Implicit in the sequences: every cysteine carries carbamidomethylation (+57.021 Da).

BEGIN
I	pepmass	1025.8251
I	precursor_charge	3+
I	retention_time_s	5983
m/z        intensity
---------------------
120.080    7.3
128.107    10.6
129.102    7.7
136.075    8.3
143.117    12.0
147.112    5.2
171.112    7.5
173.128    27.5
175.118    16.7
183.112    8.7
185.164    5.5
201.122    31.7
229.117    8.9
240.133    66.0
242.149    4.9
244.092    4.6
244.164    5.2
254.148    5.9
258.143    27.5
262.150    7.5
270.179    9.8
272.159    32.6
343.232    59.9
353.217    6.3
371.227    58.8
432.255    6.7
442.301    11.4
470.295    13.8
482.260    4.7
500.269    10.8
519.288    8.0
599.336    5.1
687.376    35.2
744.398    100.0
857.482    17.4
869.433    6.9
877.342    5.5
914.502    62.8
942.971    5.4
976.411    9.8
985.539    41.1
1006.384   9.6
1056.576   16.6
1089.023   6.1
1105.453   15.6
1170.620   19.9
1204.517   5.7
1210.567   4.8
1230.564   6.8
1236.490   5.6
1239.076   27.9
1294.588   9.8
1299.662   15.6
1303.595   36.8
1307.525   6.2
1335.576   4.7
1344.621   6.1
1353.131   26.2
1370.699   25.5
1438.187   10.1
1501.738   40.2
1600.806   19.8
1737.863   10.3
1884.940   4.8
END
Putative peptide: VTGLVEGNEYEFHVMAENAAGIGPASGISR
Confidence: 99%
Molecular formula: C133H207N37O45S | Theoretical neutral mass: 3074.4767 Da | Error: -7.6 ppm | Backbone bonds with an ion: 24 of 29 | Species: Mus musculus | Order taken from the database: V1-T2, N8-E9, Y10-E11, P24-A25, G27-I28
Explained peaks: 175.118 (y1), 262.150 (y2), 432.255 (y4), 519.288 (y5), 687.376 (y7), 744.398 (y8), 857.482 (y9), 914.502 (y10), 985.539 (y11), 1056.576 (y12), 1170.620 (y13), 1299.662 (y14), 1370.699 (y15), 1501.738 (y16), 1600.806 (y17), 1737.863 (y18), 869.433 (y18^2), 1884.940 (y19), 942.971 (y19^2), 1089.023 (y21^2), 1210.567 (y23^2), 1239.076 (y24^2), 1303.595 (y25^2), 1353.131 (y26^2), 1438.187 (y28^2), 201.122 (b2), 258.143 (b3), 371.227 (b4), 470.295 (b5), 599.336 (b6), 1230.564 (y24-NH3^2), 1294.588 (y25-H2O^2), 1344.621 (y26-NH3^2), 183.112 (b2-H2O), 240.133 (b3-H2O), 353.217 (b4-H2O), 173.128 (a2), 343.232 (a4), 442.301 (a5), 143.117 (GL-CO internal), 171.112 (GL internal), 229.117 (VE internal), 242.149 (AGI internal), 244.092 (NE internal), 254.148 (TGL-H2O internal), 270.179 (GLV internal), 272.159 (TGL internal), 120.080 (imm(F)), 136.075 (imm(Y))

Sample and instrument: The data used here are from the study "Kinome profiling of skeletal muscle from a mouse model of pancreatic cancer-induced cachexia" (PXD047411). Sample: Mus musculus. Sample details: strain: C57BL/6J; material: quadriceps muscle; extract: multiplexed kinase inhibitor bead enrichment. Protease for the digest: trypsin. Fragment spectra were generated by HCD and measured on Q Exactive HF.